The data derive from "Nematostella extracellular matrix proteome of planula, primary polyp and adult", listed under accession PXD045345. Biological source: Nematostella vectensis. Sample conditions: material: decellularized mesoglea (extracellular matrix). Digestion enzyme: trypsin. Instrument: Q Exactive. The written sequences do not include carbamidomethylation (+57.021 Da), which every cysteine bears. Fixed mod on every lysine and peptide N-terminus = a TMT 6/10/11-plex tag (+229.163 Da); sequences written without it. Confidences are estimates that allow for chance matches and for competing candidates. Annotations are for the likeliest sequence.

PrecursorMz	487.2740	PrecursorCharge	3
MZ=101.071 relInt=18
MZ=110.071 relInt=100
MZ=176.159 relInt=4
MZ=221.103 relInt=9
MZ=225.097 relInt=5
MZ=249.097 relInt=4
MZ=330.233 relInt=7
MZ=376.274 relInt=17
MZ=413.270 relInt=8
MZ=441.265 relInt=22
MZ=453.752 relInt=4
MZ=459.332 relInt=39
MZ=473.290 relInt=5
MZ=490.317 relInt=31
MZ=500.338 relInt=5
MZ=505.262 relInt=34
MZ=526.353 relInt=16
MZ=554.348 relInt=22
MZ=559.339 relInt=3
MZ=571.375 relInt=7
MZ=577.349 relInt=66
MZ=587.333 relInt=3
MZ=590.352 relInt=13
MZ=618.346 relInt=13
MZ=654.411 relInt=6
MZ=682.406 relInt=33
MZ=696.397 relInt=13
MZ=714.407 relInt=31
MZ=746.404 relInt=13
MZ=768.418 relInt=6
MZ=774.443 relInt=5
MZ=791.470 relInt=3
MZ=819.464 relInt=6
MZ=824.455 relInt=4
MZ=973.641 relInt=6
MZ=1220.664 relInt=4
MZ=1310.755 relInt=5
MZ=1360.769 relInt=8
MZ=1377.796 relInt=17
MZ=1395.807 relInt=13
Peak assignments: y1 (376.274); y2 (490.317); y3 (577.349); y4 (714.407); b2 (505.262); b3 (618.346); b4 (746.404); y2-17 (473.290); y3-18 (559.339); y4-18 (696.397); y5-18 (824.455); b2-64 (441.265); b3-64 (554.348); b4-64 (682.406); b5-64 (819.464); a1 (330.233); a3 (590.352); int(HS) (225.097); imm Q (101.071); imm H (110.071)
Matches:
1. QM[Oxidation]IQHSNK (prob. 99%)
PTMs: oxidation on M2
Calculated mass: 1458.8019 Da
Intensity explained: 73%
Bonds covered: 6 of 7
Stretches of unproven order: Q1-M2